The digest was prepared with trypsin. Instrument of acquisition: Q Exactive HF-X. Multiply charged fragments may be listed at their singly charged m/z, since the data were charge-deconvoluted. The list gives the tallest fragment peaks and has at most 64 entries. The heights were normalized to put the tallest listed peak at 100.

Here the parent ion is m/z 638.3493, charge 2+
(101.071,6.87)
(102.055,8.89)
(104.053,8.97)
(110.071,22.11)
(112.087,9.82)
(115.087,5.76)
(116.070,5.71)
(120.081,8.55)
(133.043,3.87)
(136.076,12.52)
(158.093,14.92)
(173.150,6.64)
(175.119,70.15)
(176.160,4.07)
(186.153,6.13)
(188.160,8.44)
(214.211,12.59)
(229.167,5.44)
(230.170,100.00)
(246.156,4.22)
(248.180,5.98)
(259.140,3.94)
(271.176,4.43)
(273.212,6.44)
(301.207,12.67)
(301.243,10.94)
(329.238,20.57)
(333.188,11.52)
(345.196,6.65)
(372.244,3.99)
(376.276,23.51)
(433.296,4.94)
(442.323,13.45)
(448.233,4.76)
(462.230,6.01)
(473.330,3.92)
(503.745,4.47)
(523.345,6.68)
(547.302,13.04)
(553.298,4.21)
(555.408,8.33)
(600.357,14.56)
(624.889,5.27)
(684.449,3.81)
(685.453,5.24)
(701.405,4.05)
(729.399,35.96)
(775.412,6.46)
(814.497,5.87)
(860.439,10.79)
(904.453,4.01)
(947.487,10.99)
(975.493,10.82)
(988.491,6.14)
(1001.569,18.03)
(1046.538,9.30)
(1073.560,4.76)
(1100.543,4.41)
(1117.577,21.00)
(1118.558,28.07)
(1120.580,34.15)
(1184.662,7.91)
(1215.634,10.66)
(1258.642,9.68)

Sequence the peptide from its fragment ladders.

For the precursor at m/z 638.3493 in charge state 2+, the neutral mass is 1274.684 Da.

y ladder from the C-terminus, baseline water + proton = 19.018:
y1 175.119: +156.101 = R
y? 547.302: +372.183 = a gap of unknown composition
y? 775.412: +228.110 = a gap consistent with D + L/I, or E + V, or M + P
y? 904.453: +129.041 = E
y? 975.493: +71.040 = A
The last y ion falls 300.20 short of MH+, which corresponds to A with the terminal +229.16

b-ion ladder, read starting at the N-terminus, from a single proton (1.007):
b1 301.207: +300.200 = A with the terminal +229.16
b2 372.244: +71.037 = A
b4 600.357: +228.113 = a gap consistent with D + L/I, or E + V, or M + P
b5 729.399: +129.042 = E
b6 860.439: +131.040 = M
b7 988.491: +128.052 = Q
Taking water and the last b ion from MH+ leaves 269.19 = a gap consistent with L/I + R

From b 600.357, y 775.412 and the neutral mass: 99.07 = V
From b 988.491, y 175.119 and the neutral mass: 113.09 = L/I

Match = [TMT6plex]-AAEVEMQLR, mass (calc.) = 1274.686 Da. These steps cannot tell L from I.

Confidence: confident
Fragment ions: immonium Q at 101.071, immonium E at 102.055, immonium M at 104.053, immonium R-NH3 at 112.087, y1-NH3+ at 158.093, y1+ at 175.119, whole tag at 230.170, y2-NH3+ at 271.176, a1+ at 273.212, b1+ at 301.207, b2+ at 372.244, y4+ at 547.302, b4+ at 600.357, a5+ at 701.405, b5+ at 729.399, y6+ at 775.412, b6+ at 860.439, y7+ at 904.453, y8+ at 975.493, b7+ at 988.491